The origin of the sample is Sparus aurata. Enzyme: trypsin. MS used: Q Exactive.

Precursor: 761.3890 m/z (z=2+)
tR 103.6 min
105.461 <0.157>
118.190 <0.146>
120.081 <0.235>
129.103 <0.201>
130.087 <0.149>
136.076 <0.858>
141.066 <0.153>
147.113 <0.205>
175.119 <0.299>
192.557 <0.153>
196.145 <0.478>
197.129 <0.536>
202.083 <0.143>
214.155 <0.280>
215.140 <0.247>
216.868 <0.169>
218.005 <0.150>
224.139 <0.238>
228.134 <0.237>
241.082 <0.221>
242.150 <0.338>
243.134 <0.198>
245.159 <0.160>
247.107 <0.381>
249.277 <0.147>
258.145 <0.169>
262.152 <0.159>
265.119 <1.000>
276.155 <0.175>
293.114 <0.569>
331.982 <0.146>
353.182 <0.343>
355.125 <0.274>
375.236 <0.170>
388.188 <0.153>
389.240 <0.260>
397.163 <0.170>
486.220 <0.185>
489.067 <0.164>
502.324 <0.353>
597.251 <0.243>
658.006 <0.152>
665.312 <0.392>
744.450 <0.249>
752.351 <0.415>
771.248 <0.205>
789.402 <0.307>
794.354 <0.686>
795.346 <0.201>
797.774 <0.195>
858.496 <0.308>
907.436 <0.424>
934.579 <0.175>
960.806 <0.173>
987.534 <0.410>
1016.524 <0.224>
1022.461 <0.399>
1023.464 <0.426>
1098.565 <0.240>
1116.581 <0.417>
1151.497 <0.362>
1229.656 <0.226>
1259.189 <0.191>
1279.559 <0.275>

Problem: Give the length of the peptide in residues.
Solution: A total of 12 residues.

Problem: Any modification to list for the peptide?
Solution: Negative.

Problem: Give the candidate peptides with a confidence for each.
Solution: {"EYIEENLELLEK": 0.99}

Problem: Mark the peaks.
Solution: 129.103: y1-H2O; 130.087: y1-NH3; 136.076: imm(Y); 147.113: y1; 258.145: y2-H2O; 265.119: a2; 276.155: y2; 293.114: b2; 388.188: b3-H2O; 389.240: y3; 486.220: internal-IEEN; 502.324: y4; 744.450: y6; 858.496: y7; 987.534: y8; 1098.565: y9-H2O; 1116.581: y9; 1229.656: y10
Probable co-eluting peptide: QLQEDLEMMVER [z=2] - 175.119: y1; 242.150: b2; 665.312: y5; 794.354: y6; 907.436: y7; 1022.461: y8; 1279.559: y10